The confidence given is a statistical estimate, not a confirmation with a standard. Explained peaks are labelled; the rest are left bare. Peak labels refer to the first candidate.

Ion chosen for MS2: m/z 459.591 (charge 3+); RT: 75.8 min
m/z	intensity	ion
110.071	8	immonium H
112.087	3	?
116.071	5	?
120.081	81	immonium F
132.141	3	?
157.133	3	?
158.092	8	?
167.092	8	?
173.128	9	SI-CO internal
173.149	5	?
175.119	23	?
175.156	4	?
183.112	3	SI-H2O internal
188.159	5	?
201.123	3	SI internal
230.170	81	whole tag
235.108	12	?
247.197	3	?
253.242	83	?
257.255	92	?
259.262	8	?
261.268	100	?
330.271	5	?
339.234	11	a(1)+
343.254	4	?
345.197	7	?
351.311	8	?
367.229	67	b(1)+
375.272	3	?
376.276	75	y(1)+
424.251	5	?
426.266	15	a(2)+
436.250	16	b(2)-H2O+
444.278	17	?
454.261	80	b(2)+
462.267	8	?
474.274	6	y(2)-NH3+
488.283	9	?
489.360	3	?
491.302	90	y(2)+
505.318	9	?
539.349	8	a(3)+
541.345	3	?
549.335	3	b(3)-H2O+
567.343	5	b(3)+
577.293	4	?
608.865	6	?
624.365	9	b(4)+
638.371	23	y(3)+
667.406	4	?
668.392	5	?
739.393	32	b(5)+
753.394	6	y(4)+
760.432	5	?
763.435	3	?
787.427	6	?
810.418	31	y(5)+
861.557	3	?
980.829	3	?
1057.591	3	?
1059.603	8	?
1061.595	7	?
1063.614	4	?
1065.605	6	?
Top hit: [+229.1629]-HSIGDFN[+0.9840]K[+229.1629]
How sure: firm
Runners-up: -
Formula: C56[13C]8H99N13[15N]2O18; Monoisotopic mass: 1375.7502 Da; Explained intensity: 56%; Neutral mass: 1375.751 Da

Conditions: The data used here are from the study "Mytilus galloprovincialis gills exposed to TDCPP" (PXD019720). The specimen is from Mytilus galloprovincialis. Digestion enzyme: trypsin. Instrument of acquisition: LTQ Orbitrap Elite.